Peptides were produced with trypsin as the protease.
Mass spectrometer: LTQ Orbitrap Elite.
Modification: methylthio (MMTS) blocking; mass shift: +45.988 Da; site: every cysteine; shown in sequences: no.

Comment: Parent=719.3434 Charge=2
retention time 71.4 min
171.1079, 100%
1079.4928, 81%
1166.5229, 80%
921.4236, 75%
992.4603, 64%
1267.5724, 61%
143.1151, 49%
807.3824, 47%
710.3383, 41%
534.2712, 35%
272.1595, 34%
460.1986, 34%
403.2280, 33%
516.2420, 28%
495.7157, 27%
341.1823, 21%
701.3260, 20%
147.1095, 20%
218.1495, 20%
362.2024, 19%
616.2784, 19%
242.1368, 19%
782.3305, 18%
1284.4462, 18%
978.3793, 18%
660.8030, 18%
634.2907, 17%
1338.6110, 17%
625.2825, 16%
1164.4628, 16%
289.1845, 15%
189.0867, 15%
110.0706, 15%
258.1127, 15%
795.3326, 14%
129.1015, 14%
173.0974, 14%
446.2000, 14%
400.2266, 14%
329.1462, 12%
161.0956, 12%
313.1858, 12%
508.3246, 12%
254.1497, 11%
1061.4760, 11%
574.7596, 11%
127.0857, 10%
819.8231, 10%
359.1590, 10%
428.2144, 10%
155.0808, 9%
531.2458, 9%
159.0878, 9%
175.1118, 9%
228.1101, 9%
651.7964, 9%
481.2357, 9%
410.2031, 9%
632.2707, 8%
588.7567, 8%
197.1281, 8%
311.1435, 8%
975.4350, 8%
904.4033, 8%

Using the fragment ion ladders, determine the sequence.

The 2+ precursor at m/z 719.3434 corresponds to a neutral mass of 1436.672 Da.

We read the y series from the C-terminus, starting from water plus a proton (19.018):
y2 218.1495: +199.1317 = possibly A + K
y3 289.1845: +71.0350 = A
y4 403.2280: +114.0435 = N
y5 534.2712: +131.0432 = M
y7 807.3824: +273.1112 = possibly S + W
y8 921.4236: +114.0412 = N
y9 992.4603: +71.0367 = A
y10 1079.4928: +87.0325 = S
y11 1166.5229: +87.0301 = S
y12 1267.5724: +101.0495 = T
y13 1338.6110: +71.0386 = A
From the end of the y ladder to the whole peptide (MH+): 99.07 = V

Putting the steps together: VATSSAN[273.1112]MNA[199.1317]. This is not a full sequence.

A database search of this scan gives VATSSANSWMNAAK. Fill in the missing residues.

273.1112 Da is SW, whose residues add up to 273.111.
199.1317 Da is AK, whose residues add up to 199.132.
The whole peptide comes to 1436.672 Da, against 1436.672 measured.

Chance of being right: 99%
Peak identities: 129.1015 y1-H2O | 143.1151 a2 | 189.0867 internal TS | 218.1495 y2 | 254.1497 b3-H2O | 272.1595 b3 | 289.1845 y3 | 341.1823 b4-H2O | 403.2280 y4 | 428.2144 b5-H2O | 531.2458 y10-H2O²⁺ | 534.2712 y5 | 574.7596 y11-H2O²⁺ | 625.2825 y12-H2O²⁺ | 634.2907 y12²⁺ | 660.8030 y13-H2O²⁺ | 710.3383 p-H2O²⁺ | 807.3824 y7 | 921.4236 y8 | 975.4350 y9-NH3 | 992.4603 y9 | 1061.4760 y10-H2O | 1079.4928 y10 | 1166.5229 y11 | 1267.5724 y12 | 1338.6110 y13